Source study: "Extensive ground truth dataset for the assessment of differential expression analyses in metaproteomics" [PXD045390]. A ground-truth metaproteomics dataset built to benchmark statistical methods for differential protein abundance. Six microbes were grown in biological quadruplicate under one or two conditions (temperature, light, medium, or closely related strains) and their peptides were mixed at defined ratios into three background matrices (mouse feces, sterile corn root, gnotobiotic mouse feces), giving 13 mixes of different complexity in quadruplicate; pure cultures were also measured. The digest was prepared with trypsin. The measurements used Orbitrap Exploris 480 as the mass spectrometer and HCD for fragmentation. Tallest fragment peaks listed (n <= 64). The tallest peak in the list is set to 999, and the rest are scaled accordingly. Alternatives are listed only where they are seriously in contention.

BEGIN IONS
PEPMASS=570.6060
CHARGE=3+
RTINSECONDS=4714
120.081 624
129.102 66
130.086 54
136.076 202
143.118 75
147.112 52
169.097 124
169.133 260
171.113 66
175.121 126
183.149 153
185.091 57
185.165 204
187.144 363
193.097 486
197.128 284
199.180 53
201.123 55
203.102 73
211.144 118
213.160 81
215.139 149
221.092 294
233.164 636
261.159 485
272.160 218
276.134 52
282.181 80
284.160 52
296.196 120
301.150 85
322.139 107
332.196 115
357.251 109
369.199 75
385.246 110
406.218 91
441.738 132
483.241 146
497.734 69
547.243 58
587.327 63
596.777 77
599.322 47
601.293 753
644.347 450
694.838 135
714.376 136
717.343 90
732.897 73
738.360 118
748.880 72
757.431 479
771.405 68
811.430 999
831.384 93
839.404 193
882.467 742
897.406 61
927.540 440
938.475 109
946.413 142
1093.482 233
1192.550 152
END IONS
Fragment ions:
120.081 immonium F
136.076 immonium Y
175.121 y1
193.097 a2
221.092 b2
296.196 int. PVV
322.139 b3
369.199 y3
483.241 y4
547.243 y9^2
596.777 y10^2
599.322 b6-18
694.838 y12^2
717.343 y6
831.384 y7
946.413 y8
1093.482 y9
1192.550 y10
Peptide matches:
1) GYTPVVFDNFSNGHR (prob. 99%)
Modifications: none
Formula: C77H108N22O23
Error: +0.2 ppm
Bonds covered: 10 of 14
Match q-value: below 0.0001
Order not shown by the fragments: G1-Y2, P4-V5, F10-S11, G13-H14
Probably co-isolated: TIGIIGGGQLGR, charge 2, m/z 571.34; its peaks: b2 215.139, b3 272.160, b4 385.246, y6 587.327, y7 644.347, y8 757.431, y10 927.540